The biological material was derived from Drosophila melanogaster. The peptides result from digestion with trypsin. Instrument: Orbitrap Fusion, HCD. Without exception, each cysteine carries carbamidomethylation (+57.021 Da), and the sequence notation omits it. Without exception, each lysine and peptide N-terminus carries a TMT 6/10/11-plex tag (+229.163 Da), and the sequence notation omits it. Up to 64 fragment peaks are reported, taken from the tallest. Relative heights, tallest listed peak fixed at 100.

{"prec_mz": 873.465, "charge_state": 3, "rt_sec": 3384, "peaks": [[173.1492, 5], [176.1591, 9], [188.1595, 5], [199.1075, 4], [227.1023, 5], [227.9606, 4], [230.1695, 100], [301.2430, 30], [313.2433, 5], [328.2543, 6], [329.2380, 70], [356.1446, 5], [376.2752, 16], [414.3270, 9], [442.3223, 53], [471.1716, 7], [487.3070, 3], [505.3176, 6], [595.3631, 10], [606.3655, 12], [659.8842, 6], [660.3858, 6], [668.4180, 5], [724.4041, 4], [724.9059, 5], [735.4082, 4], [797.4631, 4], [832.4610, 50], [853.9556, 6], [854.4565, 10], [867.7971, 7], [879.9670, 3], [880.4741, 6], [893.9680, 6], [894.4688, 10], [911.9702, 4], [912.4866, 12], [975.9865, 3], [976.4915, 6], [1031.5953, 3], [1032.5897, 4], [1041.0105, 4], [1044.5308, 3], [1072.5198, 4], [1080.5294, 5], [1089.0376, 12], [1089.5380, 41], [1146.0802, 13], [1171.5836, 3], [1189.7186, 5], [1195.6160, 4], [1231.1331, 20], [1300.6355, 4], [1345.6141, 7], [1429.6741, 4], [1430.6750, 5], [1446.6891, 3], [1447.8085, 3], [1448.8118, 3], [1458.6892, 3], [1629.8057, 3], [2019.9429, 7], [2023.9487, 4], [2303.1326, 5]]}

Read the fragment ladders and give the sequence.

The precursor at m/z 873.465 with charge 3+ has a neutral mass of 2617.373 Da.

Beginning at water plus a proton (19.018), read the y ions from the C-terminus:
y1 376.2752: +357.2574 = K(+229.16)
y2 505.3176: +129.0424 = E
y3 606.3655: +101.0479 = T
y4 735.4082: +129.0427 = E
y5 832.4610: +97.0528 = P
y6 1189.7186: +357.2576 = K(+229.16)
y8 1447.8085: +258.0899 = a gap consistent with E + E
Last y ion to whole peptide (MH+): 1170.57 = a stretch of undetermined residues

Here is the b series, read from the N-terminus and starting from a proton (1.007):
b1 329.2380: +328.2307 = V with the terminal +229.16
b2 442.3223: +113.0843 = L/I
b4 668.4180: +226.0957 = maybe E + P; order not shown
b5 797.4631: +129.0451 = E
b6 912.4866: +115.0235 = D
b7 1072.5198: +160.0332 = C(+57.02)
b8 1171.5836: +99.0638 = V
b9 1300.6355: +129.0519 = E
b10 1429.6741: +129.0386 = E

From these steps alone: VL(226.0957 Da)EDCVEEKPETEK. I and L are not distinguished.

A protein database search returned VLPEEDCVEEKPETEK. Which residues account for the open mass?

PE accounts for the 226.0957 gap (calc. 226.095).
Whole peptide: calculated 2617.377 Da, measured 2617.373.

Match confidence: 0.99
Annotation: PE-CO internal (199.11), PE internal (227.10), whole tag (230.17), a1 (301.24), b1 (329.24), PEE internal (356.14), y1 (376.28), a2 (414.33), b2 (442.32), PEED internal (471.17), y2-H2O (487.31), y2 (505.32), y6 2+ (595.36), y3 (606.37), y7 2+ (659.88), y7 2+ isotope (660.39), b4 (668.42), y8 2+ (724.40), y8 2+ isotope (724.91), y4 (735.41), b5 (797.46), y5 (832.46), y10 2+ (853.96), y10 2+ isotope (854.46), precursor-NH3 3+ (867.80), b11 2+ (893.97), b6-H2O (894.47), b6 (912.49), y12 2+ (975.99), y12 2+ isotope (976.49), b7 (1072.52), y14-NH3 2+ (1080.53), y14 2+ (1089.04), b8 (1171.58), y6 (1189.72), b9 (1300.64), b10 (1429.67), b10 isotope (1430.68), y8 (1447.81), y8 isotope (1448.81)